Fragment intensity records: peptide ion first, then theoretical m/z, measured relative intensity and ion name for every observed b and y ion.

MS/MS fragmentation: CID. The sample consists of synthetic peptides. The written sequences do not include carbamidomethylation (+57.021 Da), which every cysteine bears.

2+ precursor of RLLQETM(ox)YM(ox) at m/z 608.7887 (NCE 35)
[270.192,6.90] b2
[329.117,67.24] y2
[383.277,48.27] b3
[444.734,3.45] b7++
[476.152,25.85] y3
[511.335,46.56] b4
[526.266,13.79] b8++
[577.200,100.00] y4
[640.378,46.56] b5
[706.242,18.97] y5
[741.425,27.59] b6
[834.301,36.21] y6
[888.461,79.30] b7
[947.385,6.90] y7
[1051.524,50.00] b8

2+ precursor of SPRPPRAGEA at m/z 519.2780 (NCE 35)
[185.092,2.00] b2
[276.119,2.00] y3
[300.659,1.00] y6++
[341.193,17.00] b3
[346.204,12.00] b6++
[347.156,1.00] y4
[349.185,4.00] y7++
[381.722,4.00] b7++
[410.233,5.00] b8++
[427.236,17.00] y8++
[474.754,50.98] b9++
[475.762,13.00] y9++
[503.257,15.00] y5
[600.310,4.00] y6
[697.363,100.00] y7
[819.458,1.00] b8

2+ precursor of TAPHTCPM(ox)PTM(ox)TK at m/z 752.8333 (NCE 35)
[407.204,2.00] b4
[496.244,1.00] y4
[508.251,3.00] b5
[593.296,8.00] y5
[618.265,2.00] y10++
[666.791,100.00] y11++
[668.282,8.00] b6
[679.781,2.00] b12++
[702.309,2.00] y12++
[740.332,2.00] y6
[837.384,11.00] y7
[912.370,6.00] b8
[997.415,8.00] y8
[1098.463,10.00] y9
[1235.522,2.00] y10